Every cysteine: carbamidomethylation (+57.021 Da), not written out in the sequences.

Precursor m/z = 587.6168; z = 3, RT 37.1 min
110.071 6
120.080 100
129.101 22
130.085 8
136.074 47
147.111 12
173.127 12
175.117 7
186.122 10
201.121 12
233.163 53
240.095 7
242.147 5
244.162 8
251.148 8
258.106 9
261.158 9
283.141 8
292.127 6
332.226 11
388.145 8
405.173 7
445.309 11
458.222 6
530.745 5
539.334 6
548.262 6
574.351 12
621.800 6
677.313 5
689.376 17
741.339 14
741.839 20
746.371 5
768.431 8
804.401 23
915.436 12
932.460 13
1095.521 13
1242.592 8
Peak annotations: 147.111 y1 +K, 332.226 y3 +GK, 445.309 y4 +L, 574.351 y5 +E, 689.376 y6 +D, 804.401 y7 +D, 932.460 y8 +Q, 1095.521 y9 +Y, 548.262 y9(2+), 1242.592 y10 +F, 621.800 y10(2+), 261.158 b2 +FL, 129.101 y1-H2O, 130.085 y1-NH3, 915.436 y8-NH3, 458.222 y8-NH3(2+), 677.313 y11-H2O(2+), 741.339 y12-H2O(2+), 741.839 y12-NH3(2+), 233.163 a2, 186.122 int. GK, 240.095 int. QE-H2O, 242.147 int. LQ, 258.106 int. QE, 292.127 int. YQ, 405.173 int. QEF, 120.080 imm(F), 136.074 imm(Y)
Rank 1: FLQEFYQDDELGKK with an M+1 precursor
Conf.: favoured
Other contenders: FLQ(+0.98)EFYQDDELGKK - outside chance
Taxon: Homo sapiens
Observed mass: 1759.829 Da (M+1 peak)

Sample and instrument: Sample: Homo sapiens. Digestion of the proteins employed trypsin. Precursors were fragmented using HCD.